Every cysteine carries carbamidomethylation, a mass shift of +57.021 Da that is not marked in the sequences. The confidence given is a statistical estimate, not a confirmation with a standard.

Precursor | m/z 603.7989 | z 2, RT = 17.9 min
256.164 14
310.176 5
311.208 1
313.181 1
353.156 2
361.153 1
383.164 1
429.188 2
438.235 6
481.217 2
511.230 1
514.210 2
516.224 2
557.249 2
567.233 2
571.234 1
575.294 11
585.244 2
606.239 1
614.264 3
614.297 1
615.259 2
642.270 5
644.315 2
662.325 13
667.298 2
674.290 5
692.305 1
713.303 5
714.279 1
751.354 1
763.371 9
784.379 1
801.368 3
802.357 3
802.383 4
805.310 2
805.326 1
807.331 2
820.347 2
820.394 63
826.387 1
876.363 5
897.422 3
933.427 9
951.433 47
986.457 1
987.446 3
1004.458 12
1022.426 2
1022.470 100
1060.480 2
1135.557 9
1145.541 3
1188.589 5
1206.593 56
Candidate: AIAMGTSHGAYK (almost certain, 99%)
PTMs: none; Chemical formula: C52H83N15O16S; Error: -2.5 ppm; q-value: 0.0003; Source protein: Fructose-1,6-bisphosphate aldolase (CCNA_03360, A0A0H3CBD8); Protein positions: 191-202
Fragment matches: 256.16 b3 | 310.18 y2 | 353.16 internal SHGA | 361.15 internal AMGT | 383.16 internal GTSH | 429.19 internal HGAY | 438.24 y4 | 575.29 y5 | 614.30 b7-H2O | 644.32 y6-H2O | 662.33 y6 | 751.35 b8-H2O | 763.37 y7 | 802.38 y8-H2O | 820.39 y8 | 826.39 b9 | 897.42 b10 | 933.43 y9-H2O | 951.43 y9 | 1004.46 y10-H2O | 1022.47 y10 | 1060.48 b11 | 1135.56 y11 | 1206.59 precursor

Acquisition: Species of origin: Caulobacter vibrioides NA1000. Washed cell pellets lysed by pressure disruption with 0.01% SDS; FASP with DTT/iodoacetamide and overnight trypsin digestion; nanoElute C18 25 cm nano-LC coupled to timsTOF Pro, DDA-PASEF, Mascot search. Sample details: strain: NA1000; material: whole cells. Cleavage enzyme: trypsin. Which instrument? timsTOF Pro.